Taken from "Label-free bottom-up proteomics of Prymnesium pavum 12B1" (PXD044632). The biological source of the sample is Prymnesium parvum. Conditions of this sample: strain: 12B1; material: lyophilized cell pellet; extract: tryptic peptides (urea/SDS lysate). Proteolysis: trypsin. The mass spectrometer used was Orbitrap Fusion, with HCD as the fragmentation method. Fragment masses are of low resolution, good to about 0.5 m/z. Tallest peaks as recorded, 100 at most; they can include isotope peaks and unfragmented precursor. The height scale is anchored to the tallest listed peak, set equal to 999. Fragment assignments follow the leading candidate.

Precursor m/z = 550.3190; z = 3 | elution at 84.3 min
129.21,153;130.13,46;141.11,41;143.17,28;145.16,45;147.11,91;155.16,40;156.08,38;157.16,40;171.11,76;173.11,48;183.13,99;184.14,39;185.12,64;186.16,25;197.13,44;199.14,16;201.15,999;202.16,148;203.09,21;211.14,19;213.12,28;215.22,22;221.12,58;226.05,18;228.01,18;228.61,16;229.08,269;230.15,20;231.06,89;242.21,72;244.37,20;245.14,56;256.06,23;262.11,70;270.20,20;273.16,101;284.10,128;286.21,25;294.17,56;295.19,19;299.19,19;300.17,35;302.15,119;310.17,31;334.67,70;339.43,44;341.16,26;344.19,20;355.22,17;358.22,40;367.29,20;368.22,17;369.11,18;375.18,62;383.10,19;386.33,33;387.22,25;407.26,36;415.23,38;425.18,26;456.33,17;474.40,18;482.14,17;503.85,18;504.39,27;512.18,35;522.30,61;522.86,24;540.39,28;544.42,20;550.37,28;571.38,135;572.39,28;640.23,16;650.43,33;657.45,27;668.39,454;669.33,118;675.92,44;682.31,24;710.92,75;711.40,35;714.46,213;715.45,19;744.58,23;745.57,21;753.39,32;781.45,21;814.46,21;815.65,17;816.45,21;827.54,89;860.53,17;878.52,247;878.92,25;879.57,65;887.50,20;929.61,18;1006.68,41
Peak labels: a2 (201.15), y6 (668.39), b2 (229.08), y8 (878.52), y5 (571.38), y6 iso1 (669.33), y1 (147.11), y13++ (710.92), y2 (262.11), y3 (375.18), y2-NH3 (245.14), y9 (1006.68), y3-NH3 (358.22), b3 (300.17), b7++ (386.33), b7-H2O (753.39), y5 iso1 (572.39), y7 (781.45)
Suggested sequence: DLATEIKPIPPVIDK, 0.99
Molecular formula: C76H129N17O23
Error: -5.8 ppm
Bond coverage: 10 of 14
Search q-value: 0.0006
Observed mass: 1647.935 Da
Residues whose order the peaks leave open: D1-L2, T4-I6, P11-V12